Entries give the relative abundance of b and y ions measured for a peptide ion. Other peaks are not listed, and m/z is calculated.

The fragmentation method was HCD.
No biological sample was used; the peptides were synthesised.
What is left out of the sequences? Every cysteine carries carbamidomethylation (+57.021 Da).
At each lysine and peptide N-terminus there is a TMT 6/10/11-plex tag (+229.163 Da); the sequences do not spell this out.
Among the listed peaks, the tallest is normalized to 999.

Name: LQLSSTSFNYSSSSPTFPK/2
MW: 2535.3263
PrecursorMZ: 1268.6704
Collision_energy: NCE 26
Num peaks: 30
343.254 120 b1
376.276 70 y1
471.313 190 b2
473.328 999 y2
584.397 150 b3
620.397 180 y3
671.429 130 b4
721.445 20 y4
758.461 90 b5
818.497 420 y5
859.509 100 b6
905.529 110 y6
946.541 100 b7
992.561 70 y7
1079.593 90 y8
1093.609 80 b8
1166.625 120 y9
1207.652 130 b9
1329.689 60 y10
1370.715 120 b10
1443.732 70 y11
1457.747 70 b11
1544.779 50 b12
1590.800 30 y12
1631.811 40 b13
1677.832 30 y13
1718.844 100 b14
1778.880 10 y14
1865.912 20 y15
1916.944 30 b16

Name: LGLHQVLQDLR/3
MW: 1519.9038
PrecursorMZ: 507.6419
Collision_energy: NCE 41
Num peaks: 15
175.119 310 y1
288.203 999 y2
325.713 200 b4^2+
343.254 140 b1
389.742 360 b5^2+
400.276 579 b2
403.230 50 y3
439.276 40 b6^2+
513.360 939 b3
531.289 100 y4
644.373 260 y5
650.419 310 b4
743.441 220 y6
778.477 20 b5
871.500 100 y7

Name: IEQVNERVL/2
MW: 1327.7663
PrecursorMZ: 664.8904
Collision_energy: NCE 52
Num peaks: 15
132.102 40 y1
231.170 170 y2
343.254 519 b1
387.271 180 y3
472.297 999 b2
516.314 70 y4
599.343 20 b8^2+
600.355 809 b3
630.357 30 y5
699.424 150 b4
729.425 30 y6
813.467 90 b5
857.484 40 y7
942.509 40 b6
986.527 20 y8

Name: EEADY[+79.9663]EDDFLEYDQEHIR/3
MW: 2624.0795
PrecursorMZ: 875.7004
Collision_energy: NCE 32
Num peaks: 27
175.119 330 y1
288.203 230 y2
359.213 120 b1
399.199 90 y6^2+
425.262 370 y3
480.730 240 y7^2+
488.255 220 b2
545.252 140 y8^2+
554.305 200 y4
559.292 330 b3
601.794 140 y9^2+
674.319 799 b4
675.328 290 y10^2+
682.363 480 y5
797.390 549 y6
917.349 519 b5
960.453 879 y7
1046.392 190 b6
1089.496 949 y8
1161.419 200 b7
1202.580 340 y9
1276.446 999 b8
1349.648 70 y10
1423.514 370 b9
1464.675 50 y11
1536.598 60 b10
1665.641 70 b11

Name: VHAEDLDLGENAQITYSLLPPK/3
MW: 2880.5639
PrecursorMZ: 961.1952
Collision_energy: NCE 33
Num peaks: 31
237.168 10 y2^2+
285.694 60 y3^2+
329.239 30 b1
376.276 440 y1
391.206 10 b5^2+
466.298 30 b2
473.328 180 y2
505.261 70 b7^2+
537.335 10 b3
561.803 30 b8^2+
570.381 999 y3
590.314 40 b9^2+
654.835 80 b10^2+
666.377 20 b4
683.465 140 y4
711.857 120 b11^2+
747.375 250 b12^2+
781.404 50 b5
796.549 10 y5
811.405 210 b13^2+
867.947 100 b14^2+
883.581 40 y6
894.488 40 b6
918.470 30 b15^2+
1009.515 100 b7
1046.645 20 y7
1122.599 60 b8
1179.621 20 b9
1308.663 30 b10
1422.706 10 b11
1493.743 20 b12

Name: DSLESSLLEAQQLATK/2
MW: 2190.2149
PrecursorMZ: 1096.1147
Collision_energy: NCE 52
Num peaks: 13
345.197 999 b1
376.276 220 y1
432.229 939 b2
477.323 120 y2
545.313 400 b3
548.361 80 y3
661.445 20 y4
674.356 519 b4
761.388 300 b5
848.420 280 b6
961.504 80 b7
1074.588 20 b8
1203.631 20 b9

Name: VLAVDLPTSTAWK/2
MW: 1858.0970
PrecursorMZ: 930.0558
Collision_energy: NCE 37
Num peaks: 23
329.239 539 b1
376.276 330 y1
442.323 420 b2
513.360 529 b3
562.355 330 y2
612.428 210 b4
633.392 170 y3
727.455 999 b5
734.440 100 y4
821.472 110 y5
840.539 330 b6
922.520 50 y6
937.592 20 b7
1019.572 569 y7
1038.640 20 b8
1125.672 20 b9
1132.656 250 y8
1226.719 20 b10
1247.683 150 y9
1297.756 30 b11
1346.752 80 y10
1417.789 80 y11
1530.873 90 y12

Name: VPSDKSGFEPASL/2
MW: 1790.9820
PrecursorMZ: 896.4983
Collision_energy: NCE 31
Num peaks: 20
219.134 40 y2
290.171 10 y3
329.239 999 b1
387.224 220 y4
516.266 20 y5
536.824 50 b6^2+
565.335 30 b7^2+
628.350 230 b4
638.869 110 b8^2+
703.390 689 b9^2+
732.383 90 y12^2+
751.916 90 b10^2+
787.435 250 b11^2+
830.951 140 b12^2+
985.608 20 b5
1164.646 90 y9
1276.730 20 b8
1366.705 10 y11
1405.773 50 b9
1463.758 160 y12

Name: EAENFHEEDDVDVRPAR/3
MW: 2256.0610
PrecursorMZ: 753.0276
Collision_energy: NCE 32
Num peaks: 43
175.119 110 y1
250.159 10 y4^2+
299.693 999 y5^2+
343.209 150 y3
357.206 30 y6^2+
359.213 60 b1
406.741 260 y7^2+
430.250 20 b2
464.254 240 y8^2+
479.235 110 b6^2+
499.310 20 y4
521.767 60 y9^2+
543.756 140 b7^2+
559.292 80 b3
586.289 60 y10^2+
598.378 170 y5
608.278 70 b8^2+
650.810 20 y11^2+
665.791 70 b9^2+
673.335 160 b4
713.405 20 y6
719.339 60 y12^2+
723.305 130 b10^2+
772.839 30 b11^2+
792.874 20 y13^2+
812.474 40 y7
820.404 260 b5
830.352 180 b12^2+
849.895 50 y14^2+
914.416 10 y15^2+
927.501 40 y8
949.935 70 y16^2+
957.463 60 b6
957.937 70 b14^2+
1006.463 10 b15^2+
1041.982 80 b16^2+
1086.505 40 b7
1171.570 30 y10
1215.548 20 b8
1300.613 20 y11
1330.575 70 b9
1445.602 90 b10
1659.697 100 b12

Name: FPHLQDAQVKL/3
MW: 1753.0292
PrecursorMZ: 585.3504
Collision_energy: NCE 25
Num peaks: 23
306.179 397 b3^2+
358.747 23 y4^2+
362.721 318 b4^2+
377.239 68 b1
426.750 659 b5^2+
474.291 23 b2
484.264 897 b6^2+
489.360 704 y2
515.808 114 y7^2+
519.782 783 b7^2+
572.350 159 y8^2+
583.811 999 b8^2+
588.428 511 y3
611.350 409 b3
633.346 375 b9^2+
689.406 11 y10^2+
716.487 307 y4
724.434 136 b4
787.524 170 y5
902.551 238 y6
967.520 11 b6
1030.609 91 y7
1038.557 23 b7